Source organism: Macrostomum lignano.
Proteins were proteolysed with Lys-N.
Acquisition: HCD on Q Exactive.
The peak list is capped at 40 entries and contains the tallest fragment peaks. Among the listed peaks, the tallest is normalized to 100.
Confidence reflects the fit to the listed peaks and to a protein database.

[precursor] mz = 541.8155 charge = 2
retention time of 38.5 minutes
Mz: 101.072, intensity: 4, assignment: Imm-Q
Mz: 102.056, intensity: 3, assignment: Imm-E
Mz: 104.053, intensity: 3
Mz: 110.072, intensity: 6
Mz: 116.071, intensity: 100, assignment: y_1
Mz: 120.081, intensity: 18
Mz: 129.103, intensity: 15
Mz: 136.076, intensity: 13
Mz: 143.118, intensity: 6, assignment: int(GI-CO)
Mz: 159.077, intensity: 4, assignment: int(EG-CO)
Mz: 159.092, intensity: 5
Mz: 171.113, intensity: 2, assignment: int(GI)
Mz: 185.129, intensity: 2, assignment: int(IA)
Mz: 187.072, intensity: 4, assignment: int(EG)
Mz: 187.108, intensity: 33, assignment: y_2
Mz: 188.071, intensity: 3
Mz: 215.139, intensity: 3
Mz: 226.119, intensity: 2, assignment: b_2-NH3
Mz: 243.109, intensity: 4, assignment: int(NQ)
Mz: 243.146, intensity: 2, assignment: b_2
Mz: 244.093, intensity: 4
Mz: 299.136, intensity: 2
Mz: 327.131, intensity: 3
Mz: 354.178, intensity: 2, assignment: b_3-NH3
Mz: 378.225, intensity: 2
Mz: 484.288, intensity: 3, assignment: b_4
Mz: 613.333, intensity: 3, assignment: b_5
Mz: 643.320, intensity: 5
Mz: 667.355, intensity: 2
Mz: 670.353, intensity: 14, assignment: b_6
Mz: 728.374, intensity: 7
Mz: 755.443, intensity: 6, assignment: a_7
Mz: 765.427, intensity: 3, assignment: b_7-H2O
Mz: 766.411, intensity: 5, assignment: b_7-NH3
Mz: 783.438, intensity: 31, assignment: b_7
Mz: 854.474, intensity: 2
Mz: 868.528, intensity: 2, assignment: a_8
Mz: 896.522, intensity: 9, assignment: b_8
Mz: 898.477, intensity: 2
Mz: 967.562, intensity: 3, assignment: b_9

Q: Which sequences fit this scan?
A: KNQLEGIIAP, 0.99

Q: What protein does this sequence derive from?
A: Dynein, axonemal, light intermediate chain 1 (A0A1I8HJS7), residues 248 to 257; number of other genes with the same peptide: 1.

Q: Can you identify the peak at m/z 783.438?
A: m/z 783.438 is assigned as b_7, that is, the first 7 residues (KNQLEGI), charge 1+.

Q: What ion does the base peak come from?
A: The annotation at m/z 116.071 is y_1, which stands for the last residue (P), charge 1+.